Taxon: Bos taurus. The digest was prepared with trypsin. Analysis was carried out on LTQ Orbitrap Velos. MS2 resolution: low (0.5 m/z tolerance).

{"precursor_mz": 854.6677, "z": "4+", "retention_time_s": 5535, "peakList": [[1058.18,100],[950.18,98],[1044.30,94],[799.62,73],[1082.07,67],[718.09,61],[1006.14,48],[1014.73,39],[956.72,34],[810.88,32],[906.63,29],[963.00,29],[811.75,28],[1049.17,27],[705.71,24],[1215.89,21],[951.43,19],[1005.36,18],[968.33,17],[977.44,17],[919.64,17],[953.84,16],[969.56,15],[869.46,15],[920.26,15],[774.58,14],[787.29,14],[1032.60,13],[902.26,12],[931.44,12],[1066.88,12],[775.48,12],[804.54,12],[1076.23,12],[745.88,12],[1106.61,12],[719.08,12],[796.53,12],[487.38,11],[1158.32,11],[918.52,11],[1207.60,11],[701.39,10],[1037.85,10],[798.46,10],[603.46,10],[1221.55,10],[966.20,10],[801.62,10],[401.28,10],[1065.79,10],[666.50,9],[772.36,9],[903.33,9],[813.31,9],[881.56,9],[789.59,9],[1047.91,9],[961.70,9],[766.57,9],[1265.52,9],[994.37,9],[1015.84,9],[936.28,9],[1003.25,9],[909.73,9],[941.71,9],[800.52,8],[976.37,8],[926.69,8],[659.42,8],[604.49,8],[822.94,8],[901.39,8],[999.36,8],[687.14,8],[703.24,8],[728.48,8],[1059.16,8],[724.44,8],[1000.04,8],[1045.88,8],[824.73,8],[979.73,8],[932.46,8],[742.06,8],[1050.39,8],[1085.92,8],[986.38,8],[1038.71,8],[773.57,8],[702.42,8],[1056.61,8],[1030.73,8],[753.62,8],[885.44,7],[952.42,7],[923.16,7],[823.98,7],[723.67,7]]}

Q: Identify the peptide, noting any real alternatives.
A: ATLDEEDLVDSLSESDVYPNHLQVNFRGPR (very high)

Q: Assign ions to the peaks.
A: 1058.18 y18++, 950.18 y16++, 1044.30 y27+++, 799.62 y13++, 1082.07 y28+++, 718.09 y12++, 1006.14 y26+++, 1014.73 y17++, 810.88 y21+++, 906.63 y15++, 1215.89 y21++, 1158.32 y20++, 401.28 b4, 659.42 b6, 986.38 b9